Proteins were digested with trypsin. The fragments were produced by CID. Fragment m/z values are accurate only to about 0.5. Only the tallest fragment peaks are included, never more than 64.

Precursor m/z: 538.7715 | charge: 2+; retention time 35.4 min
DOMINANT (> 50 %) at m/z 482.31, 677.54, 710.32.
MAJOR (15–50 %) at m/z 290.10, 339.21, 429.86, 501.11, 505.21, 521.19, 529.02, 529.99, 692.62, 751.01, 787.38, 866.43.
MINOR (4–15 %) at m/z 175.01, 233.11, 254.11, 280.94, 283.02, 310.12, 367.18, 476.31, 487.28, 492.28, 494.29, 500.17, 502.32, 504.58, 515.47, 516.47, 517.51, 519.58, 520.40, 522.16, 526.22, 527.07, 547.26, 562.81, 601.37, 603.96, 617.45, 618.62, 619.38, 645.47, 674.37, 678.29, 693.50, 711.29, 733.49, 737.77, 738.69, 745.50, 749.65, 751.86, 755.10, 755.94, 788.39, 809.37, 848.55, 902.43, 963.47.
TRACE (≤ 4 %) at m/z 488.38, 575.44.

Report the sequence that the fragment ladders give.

From precursor m/z 538.7715 and charge 2+, the neutral mass comes to 1075.528 Da.

The y ladder begins at 19.018 (water plus a proton) and is read from the C-terminus:
y1 175.01: +155.99 = R
y2 290.10: +115.09 = D
y? 476.31: +186.21 = a mass that would fit W, or A + D, or E + G, or S + V
y? 547.26: +70.95 = A
y? 710.32: +163.06 = Y
y? 809.37: +99.05 = V
y? 866.43: +57.06 = G
y? 963.47: +97.04 = P
Beyond the last y ion, up to the whole peptide (MH+): 113.07 = L/I

b series, N-terminal end first, starting from the mass of a proton (1.007):
b? 367.18: +366.17 = a gap of unknown composition
b? 601.37: +234.19 = a gap of unknown composition
b? 787.38: +186.01 = a mass that would fit W, or A + D, or E + G, or S + V
b? 902.43: +115.05 = D
Interval from the last b ion to the full peptide (MH+ less H2O): 156.10 = R

Result: LPGVYA{186.01}DR, incomplete where a mass is shown. Leu and Ile weigh the same, so both are written L.

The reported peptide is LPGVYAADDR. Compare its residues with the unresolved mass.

186.01: AD, 186.064 by calculation
The whole peptide comes to 1075.530 Da, against 1075.528 measured.

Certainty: firm
Explained peaks: 482.31 (y_9²⁺) | 710.32 (y_6) | 787.38 (b_8) | 290.10 (y_2) | 866.43 (y_8) | 339.21 (a_4) | 367.18 (b_4) | 547.26 (y_5) | 711.29 (y_6 M+1) | 476.31 (y_4) | 788.39 (b_8 M+1) | 902.43 (b_9) | 963.47 (y_9) | 601.37 (b_6) | 809.37 (y_7) | 175.01 (y_1)